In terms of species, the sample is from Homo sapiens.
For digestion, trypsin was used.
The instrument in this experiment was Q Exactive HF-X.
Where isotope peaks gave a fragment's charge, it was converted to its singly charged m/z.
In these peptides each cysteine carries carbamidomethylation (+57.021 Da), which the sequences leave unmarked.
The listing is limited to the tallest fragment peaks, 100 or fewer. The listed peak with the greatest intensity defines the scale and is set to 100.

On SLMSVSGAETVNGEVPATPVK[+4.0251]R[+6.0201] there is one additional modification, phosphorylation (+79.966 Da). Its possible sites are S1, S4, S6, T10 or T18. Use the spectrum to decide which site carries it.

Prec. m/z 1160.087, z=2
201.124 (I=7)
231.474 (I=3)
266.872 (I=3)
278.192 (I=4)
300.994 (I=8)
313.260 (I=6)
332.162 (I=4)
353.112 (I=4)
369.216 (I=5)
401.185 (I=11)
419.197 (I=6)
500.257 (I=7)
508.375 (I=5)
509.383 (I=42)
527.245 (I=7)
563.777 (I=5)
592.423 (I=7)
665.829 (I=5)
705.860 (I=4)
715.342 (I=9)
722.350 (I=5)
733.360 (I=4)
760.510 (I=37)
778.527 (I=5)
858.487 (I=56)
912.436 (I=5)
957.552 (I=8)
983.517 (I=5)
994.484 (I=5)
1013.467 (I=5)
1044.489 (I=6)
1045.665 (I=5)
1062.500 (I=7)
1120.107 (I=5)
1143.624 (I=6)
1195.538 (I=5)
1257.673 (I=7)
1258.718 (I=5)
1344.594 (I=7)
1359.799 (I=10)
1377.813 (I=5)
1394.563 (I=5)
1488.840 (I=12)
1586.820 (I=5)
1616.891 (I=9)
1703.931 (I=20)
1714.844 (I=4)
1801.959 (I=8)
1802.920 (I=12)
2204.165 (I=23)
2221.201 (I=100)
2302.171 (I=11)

It is on T18, making the peptide SLMSVSGAETVNGEVPAT[+79.9663]PVK[+4.0251]R[+6.0201]. A fit to y_7 at 858.487, y_8 at 957.552 and y_11 at 1257.673 is obtained with T18 and not with T10. Take y_7 at 858.487, y_8 at 957.552 and y_11 at 1257.673: this evidence fits T18 and not S6. Supporting ion data: y_7 at 858.487, y_8 at 957.552 and y_11 at 1257.673. Fit: T18, not S4.

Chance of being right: 0.99
Explained peaks: {"y_2": 313.260, "y_4": 509.383, "y_7": 858.487, "y_8": 957.552, "y_10": 1143.624, "y_11": 1257.673, "y_14": 1586.820, "b_2": 201.124, "b_3": 332.162, "b_4": 419.197, "b_8": 733.360, "b_11": 1062.500, "y_5-H3PO4": 592.423, "y_7-H3PO4": 760.510, "y_13-H3PO4": 1359.799, "y_14-H3PO4": 1488.840, "y_16-H3PO4": 1616.891, "y_17-H3PO4": 1703.931, "b_4-H2O": 401.185, "b_5-H2O": 500.257, "b_8-H2O": 715.342, "b_11-H2O": 1044.489, "b_14-H2O": 1344.594}